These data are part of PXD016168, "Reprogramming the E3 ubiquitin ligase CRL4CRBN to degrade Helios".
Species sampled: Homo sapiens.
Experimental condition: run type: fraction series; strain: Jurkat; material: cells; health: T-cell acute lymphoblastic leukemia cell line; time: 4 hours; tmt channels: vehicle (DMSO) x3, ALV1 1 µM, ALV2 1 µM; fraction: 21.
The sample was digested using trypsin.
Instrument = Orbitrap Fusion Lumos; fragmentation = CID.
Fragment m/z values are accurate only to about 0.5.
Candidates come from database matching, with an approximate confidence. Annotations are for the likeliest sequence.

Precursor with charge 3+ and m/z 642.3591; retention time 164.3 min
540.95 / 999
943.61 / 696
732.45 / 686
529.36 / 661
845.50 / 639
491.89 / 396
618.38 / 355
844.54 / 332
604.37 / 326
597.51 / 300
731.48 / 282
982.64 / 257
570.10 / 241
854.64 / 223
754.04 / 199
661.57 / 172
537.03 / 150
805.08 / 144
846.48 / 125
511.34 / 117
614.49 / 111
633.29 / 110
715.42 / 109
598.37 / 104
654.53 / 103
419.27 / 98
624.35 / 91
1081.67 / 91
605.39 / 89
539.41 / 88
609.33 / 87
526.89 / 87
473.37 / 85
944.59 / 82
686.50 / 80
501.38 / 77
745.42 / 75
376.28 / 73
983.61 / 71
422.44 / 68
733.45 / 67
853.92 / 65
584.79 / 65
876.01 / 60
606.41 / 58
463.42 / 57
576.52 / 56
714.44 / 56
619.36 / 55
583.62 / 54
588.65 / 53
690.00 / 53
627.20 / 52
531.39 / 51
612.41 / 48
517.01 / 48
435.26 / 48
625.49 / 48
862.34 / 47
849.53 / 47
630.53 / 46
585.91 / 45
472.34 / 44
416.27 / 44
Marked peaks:
419.27: y3
604.37: y5
732.45: y6
845.50: y7
982.64: y8
491.89: y8²⁺
1081.67: y9
654.53: y11²⁺
618.38: b3
731.48: b4
844.54: b5
943.61: b6
540.95: b7²⁺
597.51: b8²⁺
661.57: b9²⁺
690.00: b10²⁺
754.04: b11²⁺
876.01: b13²⁺
529.36: y4-H2O
715.42: y6-NH3
605.39: y5+i
619.36: b3+i
733.45: y6+i
846.48: y7+i
944.59: b6+i
983.61: y8+i
Potential peptides:
1) [TMT6plex]-LC[Carbamidomethyl]DIIVHIQGQPFR (99%)
Mods: a TMT 6/10/11-plex tag on the N-terminus and carbamidomethylation on C2
Formula: C84[13C]4H142N23[15N]O22S
Precursor error: -0.1 ppm
Protein: Zinc finger and BTB domain-containing protein 34 (ZBTB34, Q8NCN2)
Location: 31-44
Species: Homo sapiens
Neutral mass: 1924.055 Da
Order not fixed by the main ion series: L1-D3, P12-F13